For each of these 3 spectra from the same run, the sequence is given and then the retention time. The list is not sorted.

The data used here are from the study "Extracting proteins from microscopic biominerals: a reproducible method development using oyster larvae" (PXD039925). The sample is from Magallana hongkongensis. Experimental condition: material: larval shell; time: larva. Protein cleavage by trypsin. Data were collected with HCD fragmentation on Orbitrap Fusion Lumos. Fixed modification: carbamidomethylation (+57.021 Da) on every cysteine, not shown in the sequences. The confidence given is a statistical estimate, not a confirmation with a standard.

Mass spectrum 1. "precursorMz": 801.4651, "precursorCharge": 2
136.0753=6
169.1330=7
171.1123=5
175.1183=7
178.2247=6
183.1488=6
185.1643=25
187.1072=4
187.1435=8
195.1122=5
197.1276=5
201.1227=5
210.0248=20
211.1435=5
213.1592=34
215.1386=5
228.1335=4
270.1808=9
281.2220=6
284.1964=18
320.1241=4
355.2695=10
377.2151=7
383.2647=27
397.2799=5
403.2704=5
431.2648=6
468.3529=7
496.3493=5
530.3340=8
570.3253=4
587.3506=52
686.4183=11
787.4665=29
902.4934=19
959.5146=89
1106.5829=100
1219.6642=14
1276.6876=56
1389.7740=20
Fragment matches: y1 = 175.1183, y3 = 377.2151, y5 = 587.3506, y6 = 686.4183, y7 = 787.4665, y8 = 902.4934, y9 = 959.5146, y10 = 1106.5829, y11 = 1219.6642, y12 = 1276.6876, y13 = 1389.7740, b2 = 213.1592, b4 = 383.2647, b5 = 496.3493, y5-NH3 = 570.3253, a2 = 185.1643, a4 = 355.2695, a5 = 468.3529, int(VP-CO) = 169.1330, int(IG) = 171.1123, int(PI-CO) = 183.1488, int(IT-CO) = 187.1435, int(VP) = 197.1276, int(TV) = 201.1227, int(PI) = 211.1435, int(IT) = 215.1386, int(VIG) = 270.1808, int(IGL) = 284.1964, int(FGD) = 320.1241, int(IGLF) = 431.2648
Proposed peptide: IVIGLFGDTVPITTR
Probability: 0.99
Recorded at 98.1 min

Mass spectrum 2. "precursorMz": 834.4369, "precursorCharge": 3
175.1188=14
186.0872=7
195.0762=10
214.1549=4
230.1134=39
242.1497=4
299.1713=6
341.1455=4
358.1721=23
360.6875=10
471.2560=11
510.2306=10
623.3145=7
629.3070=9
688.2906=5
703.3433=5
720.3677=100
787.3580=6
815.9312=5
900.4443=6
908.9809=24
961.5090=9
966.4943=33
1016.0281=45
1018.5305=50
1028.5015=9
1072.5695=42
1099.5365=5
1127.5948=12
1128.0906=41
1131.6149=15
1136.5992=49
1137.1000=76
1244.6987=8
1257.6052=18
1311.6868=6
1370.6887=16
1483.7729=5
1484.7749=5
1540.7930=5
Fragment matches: y1 = 175.1188, y4 = 510.2306, y5 = 623.3145, y6 = 720.3677, y6^2 = 360.6875, y8 = 961.5090, y9 = 1018.5305, y10 = 1131.6149, y11 = 1244.6987, y14^2 = 815.9312, y16^2 = 908.9809, y17^2 = 966.4943, y18^2 = 1016.0281, y19^2 = 1072.5695, y20^2 = 1136.5992, b2 = 230.1134, b3 = 358.1721, b4 = 471.2560, b11 = 1257.6052, b11^2 = 629.3070, b12 = 1370.6887, b13 = 1483.7729, b14 = 1540.7930, y6-NH3 = 703.3433, y20-H2O^2 = 1127.5948, y20-NH3^2 = 1128.0906, b3-NH3 = 341.1455, int(GQ) = 186.0872, int(QL-CO) = 214.1549, int(QL) = 242.1497, int(IGQ) = 299.1713, y20^2+i = 1137.1000, b13+i = 1484.7749
Proposed peptide: TQQLVDSVRDDIIGQLPLGYDR
Probability: 0.99
Recorded at 99.4 min

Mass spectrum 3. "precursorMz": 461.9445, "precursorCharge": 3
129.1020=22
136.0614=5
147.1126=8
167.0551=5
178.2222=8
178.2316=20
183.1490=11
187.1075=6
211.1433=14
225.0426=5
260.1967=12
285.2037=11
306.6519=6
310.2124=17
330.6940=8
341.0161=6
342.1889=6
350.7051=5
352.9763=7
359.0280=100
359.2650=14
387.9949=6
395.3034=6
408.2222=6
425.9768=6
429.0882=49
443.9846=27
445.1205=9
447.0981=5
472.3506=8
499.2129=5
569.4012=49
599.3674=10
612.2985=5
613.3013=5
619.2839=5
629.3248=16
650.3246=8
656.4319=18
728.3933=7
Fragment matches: y1 = 147.1126, y2 = 260.1967, y3 = 359.2650, y4 = 472.3506, y5 = 569.4012, y5^2 = 285.2037, y6 = 656.4319, b6 = 629.3248, b7 = 728.3933, y1-H2O = 129.1020, b6-NH3 = 612.2985, b6-NH3^2 = 306.6519, int(PIV) = 310.2124
Proposed peptide: IKESGNVSPIVLK
Probability: 0.99
Recorded at 30.7 min